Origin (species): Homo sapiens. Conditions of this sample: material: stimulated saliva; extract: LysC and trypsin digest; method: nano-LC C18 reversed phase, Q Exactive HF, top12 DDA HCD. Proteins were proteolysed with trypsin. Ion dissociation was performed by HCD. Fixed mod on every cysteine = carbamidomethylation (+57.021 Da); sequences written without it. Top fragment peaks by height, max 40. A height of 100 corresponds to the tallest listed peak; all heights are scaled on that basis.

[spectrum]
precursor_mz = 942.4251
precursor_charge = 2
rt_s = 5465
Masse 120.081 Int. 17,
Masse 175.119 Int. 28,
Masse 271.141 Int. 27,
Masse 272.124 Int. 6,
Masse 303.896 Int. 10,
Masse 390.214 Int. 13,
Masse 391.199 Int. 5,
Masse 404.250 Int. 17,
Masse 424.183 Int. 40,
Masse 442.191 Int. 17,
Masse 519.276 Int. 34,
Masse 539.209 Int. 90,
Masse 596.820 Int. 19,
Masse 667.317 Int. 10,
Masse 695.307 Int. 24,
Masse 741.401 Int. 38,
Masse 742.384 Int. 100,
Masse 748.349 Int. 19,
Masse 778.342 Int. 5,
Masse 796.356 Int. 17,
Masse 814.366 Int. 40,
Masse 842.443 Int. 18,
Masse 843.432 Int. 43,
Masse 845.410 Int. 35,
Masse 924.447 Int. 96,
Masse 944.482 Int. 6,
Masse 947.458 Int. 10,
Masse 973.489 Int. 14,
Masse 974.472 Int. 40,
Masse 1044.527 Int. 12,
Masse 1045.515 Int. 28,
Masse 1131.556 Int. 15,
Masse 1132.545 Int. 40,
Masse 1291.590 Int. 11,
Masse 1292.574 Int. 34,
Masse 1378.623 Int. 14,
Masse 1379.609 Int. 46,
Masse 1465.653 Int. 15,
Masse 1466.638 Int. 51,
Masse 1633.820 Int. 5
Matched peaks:
742.384: y6
1466.638: y13
1379.609: y12
843.432: y7
974.472: y8
1132.545: y10
1292.574: y11
175.119: y1
1045.515: y9
271.141: b3
120.081: F immonium
Putative peptide: VGNFSSCSAMTPQNLN(deam)R
Confidence: 40%
Next best: VGNFSSCSAMTPQN(deam)LNR (confidence 30%); VGNFSSCSAMTPQ(deam)NLNR (confidence 25%)
Positional isomers that this scan does not fully resolve.
Protein: Keratin, type II cuticular Hb4 (KRT84, Q9NSB2) | Residues: 14-30 | Taxon: Homo sapiens